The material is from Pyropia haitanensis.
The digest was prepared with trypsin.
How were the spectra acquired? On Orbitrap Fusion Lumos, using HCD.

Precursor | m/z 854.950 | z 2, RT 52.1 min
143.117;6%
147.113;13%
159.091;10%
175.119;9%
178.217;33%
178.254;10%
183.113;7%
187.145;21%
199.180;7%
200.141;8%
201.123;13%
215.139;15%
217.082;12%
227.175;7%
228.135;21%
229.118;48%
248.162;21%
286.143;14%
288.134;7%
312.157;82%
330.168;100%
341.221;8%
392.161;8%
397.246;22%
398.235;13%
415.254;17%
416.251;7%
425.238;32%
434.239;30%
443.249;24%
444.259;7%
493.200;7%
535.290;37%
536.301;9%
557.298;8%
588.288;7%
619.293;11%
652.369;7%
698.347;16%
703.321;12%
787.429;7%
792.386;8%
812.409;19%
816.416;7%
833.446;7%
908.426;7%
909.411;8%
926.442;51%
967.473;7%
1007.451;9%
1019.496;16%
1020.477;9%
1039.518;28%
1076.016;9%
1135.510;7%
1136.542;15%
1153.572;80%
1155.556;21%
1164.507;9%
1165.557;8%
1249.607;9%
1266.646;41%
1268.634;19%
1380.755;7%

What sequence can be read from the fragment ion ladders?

The precursor m/z of 854.950 at charge 2+ translates to a neutral mass of 1707.885 Da.

In the y series, reading runs from the C-terminus and begins at water plus a proton (19.018):
y1 147.113: +128.095 = K
y2 248.162: +101.049 = T
y3 434.239: +186.077 = W
y4 535.290: +101.051 = T
y5 698.347: +163.057 = Y
y6 812.409: +114.062 = N
y7 926.442: +114.033 = N
y8 1039.518: +113.076 = L/I
y9 1153.572: +114.054 = N
y10 1266.646: +113.074 = L/I
Delta (MH+ - last y): 442.25 = an open gap

The b series goes from the N-terminus, and its starting value is a proton (1.007):
b2 229.118: +228.111 = a gap that could be D + L/I, or E + V, or M + P
b3 330.168: +101.050 = T
b4 443.249: +113.081 = L/I

So far the sequence reads [228.111 Da]TLLNLNNYTWTK, with masses in place of the unread parts. Each L may be isoleucine.

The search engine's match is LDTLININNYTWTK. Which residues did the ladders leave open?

228.111 = LD (calculated 228.111)
Whole peptide: calculated 1707.883 Da, measured 1707.885.

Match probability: 99%
Interpreted peaks:
| m/z | ion |
|---|---|
| 147.113 | y1 |
| 248.162 | y2 |
| 434.239 | y3 |
| 535.290 | y4 |
| 698.347 | y5 |
| 812.409 | y6 |
| 926.442 | y7 |
| 1039.518 | y8 |
| 1153.572 | y9 |
| 1266.646 | y10 |
| 229.118 | b2 |
| 330.168 | b3 |
| 443.249 | b4 |
| 908.426 | y7-18 |
| 909.411 | y7-17 |
| 1136.542 | y9-17 |
| 1249.607 | y10-17 |
| 312.157 | b3-18 |
| 425.238 | b4-18 |
| 652.369 | b6-18 |
| 201.123 | a2 |
| 415.254 | a4 |
| 187.145 | internal TL-28 |
| 199.180 | internal LI-28 |
| 200.141 | internal IN-28 |
| 215.139 | internal TL |
| 217.082 | internal DT |
| 227.175 | internal LI |
| 228.135 | internal IN |
| 288.134 | internal TW |
| 341.221 | internal LIN |
| 159.091 | imm W |